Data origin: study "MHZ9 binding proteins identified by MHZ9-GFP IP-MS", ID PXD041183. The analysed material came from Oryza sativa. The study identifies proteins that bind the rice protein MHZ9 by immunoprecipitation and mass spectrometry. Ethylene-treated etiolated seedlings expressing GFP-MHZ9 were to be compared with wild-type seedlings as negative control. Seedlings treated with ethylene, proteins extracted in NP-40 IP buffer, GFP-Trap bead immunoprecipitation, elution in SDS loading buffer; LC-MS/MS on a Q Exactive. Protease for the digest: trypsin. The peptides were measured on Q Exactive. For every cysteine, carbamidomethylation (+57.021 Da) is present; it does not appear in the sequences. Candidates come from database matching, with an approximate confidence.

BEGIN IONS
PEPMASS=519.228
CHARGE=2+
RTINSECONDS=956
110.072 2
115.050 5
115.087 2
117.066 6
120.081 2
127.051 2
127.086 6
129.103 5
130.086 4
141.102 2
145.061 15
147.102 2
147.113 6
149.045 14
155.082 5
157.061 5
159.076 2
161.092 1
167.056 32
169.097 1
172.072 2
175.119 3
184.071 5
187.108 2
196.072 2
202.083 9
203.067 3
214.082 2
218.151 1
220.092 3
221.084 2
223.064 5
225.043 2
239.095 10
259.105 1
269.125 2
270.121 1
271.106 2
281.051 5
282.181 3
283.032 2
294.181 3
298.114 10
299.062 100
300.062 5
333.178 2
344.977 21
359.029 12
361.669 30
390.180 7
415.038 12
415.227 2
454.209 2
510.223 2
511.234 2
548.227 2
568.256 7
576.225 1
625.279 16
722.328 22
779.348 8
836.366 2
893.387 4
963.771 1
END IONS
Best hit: SGGGGPGGGCFK
Assignment confidence: confident, 99%
Monoisotopic mass: 1036.4396 Da | Matched intensity: 38% | Bonds covered: 10 of 11 | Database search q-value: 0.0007 | Protein match: Glycine-rich protein 2 (OJ1020_C02.12, A0A0P0VE43) | Residues: 117-128 | Protein's organism: Oryza sativa | Order not fixed by the main ion series: S1-G2
Fragment ions: 147.11 y1; 294.18 y2; 454.21 y3; 511.23 y4; 568.26 y5; 625.28 y6; 722.33 y7; 361.67 y7^2; 779.35 y8; 390.18 y8^2; 836.37 y9; 893.39 y10; 145.06 b2; 202.08 b3; 259.11 b4; 129.10 y1-H2O; 130.09 y1-NH3; 127.05 b2-H2O; 184.07 b3-H2O; 298.11 b5-H2O; 117.07 a2; 510.22 p-H2O^2; 172.07 internal GGG; 269.13 internal GGGP; 576.23 internal PGGGCF; 120.08 imm F